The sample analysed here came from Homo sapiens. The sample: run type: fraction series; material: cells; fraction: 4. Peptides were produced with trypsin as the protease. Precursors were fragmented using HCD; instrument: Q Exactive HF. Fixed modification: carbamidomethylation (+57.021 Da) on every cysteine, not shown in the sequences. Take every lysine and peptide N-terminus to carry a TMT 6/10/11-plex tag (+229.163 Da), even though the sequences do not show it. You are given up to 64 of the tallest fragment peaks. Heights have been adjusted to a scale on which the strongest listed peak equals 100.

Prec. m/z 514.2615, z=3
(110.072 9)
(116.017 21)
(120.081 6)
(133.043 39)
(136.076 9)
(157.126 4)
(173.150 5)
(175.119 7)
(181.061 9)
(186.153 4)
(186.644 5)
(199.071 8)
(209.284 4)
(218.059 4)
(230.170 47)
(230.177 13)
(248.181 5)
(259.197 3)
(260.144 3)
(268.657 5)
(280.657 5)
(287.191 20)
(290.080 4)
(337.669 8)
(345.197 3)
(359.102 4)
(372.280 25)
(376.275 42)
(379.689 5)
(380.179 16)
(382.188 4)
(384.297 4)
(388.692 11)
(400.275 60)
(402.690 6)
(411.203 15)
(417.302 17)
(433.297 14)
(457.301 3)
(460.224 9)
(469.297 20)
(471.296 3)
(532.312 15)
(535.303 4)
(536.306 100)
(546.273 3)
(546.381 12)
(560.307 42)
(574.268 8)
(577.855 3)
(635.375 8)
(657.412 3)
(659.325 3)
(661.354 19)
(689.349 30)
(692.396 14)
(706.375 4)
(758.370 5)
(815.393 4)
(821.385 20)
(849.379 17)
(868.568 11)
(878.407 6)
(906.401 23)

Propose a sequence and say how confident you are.
GICECGVCK, 99%

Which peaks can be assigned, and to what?
133.043 -> imm(C(cam)), 218.059 -> internal CG, 230.170 -> intact tag, 259.197 -> a1, 260.144 -> y2-NH3 2+, 268.657 -> y2 2+, 287.191 -> b1, 290.080 -> internal CE, 372.280 -> a2, 376.275 -> y1, 400.275 -> b2, 532.312 -> a3, 536.306 -> y2, 560.307 -> b3, 635.375 -> y3, 661.354 -> a4, 689.349 -> b4, 692.396 -> y4, 821.385 -> a5, 849.379 -> b5, 878.407 -> a6, 906.401 -> b6

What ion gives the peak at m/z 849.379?
Peak at m/z 849.379, assigned b5: the first 5 residues (GICEC), charge 1+.